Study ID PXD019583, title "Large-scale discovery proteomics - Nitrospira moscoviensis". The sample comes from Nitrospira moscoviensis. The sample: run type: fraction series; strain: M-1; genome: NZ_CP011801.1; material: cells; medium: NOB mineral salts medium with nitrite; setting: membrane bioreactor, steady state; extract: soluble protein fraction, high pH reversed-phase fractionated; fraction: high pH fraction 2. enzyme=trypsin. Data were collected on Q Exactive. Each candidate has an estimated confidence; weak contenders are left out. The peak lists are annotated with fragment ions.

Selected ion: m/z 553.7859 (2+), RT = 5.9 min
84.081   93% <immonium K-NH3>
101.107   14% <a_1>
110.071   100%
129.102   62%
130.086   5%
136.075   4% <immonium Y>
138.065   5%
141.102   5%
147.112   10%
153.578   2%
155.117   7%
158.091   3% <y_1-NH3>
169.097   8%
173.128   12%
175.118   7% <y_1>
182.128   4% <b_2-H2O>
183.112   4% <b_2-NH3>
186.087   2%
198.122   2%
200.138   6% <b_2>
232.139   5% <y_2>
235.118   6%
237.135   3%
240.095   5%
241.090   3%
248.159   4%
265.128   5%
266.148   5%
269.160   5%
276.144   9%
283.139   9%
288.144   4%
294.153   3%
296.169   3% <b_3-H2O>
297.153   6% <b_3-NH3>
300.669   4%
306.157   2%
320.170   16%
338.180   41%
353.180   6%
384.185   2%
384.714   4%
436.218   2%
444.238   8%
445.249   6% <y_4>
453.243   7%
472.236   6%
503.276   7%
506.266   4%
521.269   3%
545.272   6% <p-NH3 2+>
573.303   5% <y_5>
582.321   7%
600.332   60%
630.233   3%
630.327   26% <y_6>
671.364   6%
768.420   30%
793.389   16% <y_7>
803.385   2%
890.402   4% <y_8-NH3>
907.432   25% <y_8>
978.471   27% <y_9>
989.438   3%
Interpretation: KANYGQNVGR, confident
Modified residues: none
Monoisotopic mass: 1105.5629 Da
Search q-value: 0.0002
Taxon: Nitrospira moscoviensis
Observed mass: 1105.557 Da
Order taken from the database: N7-V8
Further peaks fit a co-eluting peptide: TVHPAPPASTK, charge 2, m/z 553.30; its peaks: y_1 147.112, y_2 248.159, b_3 338.180, y_5 503.276, b_5 506.266, y_6 600.332, y_7 671.364, y_8 768.420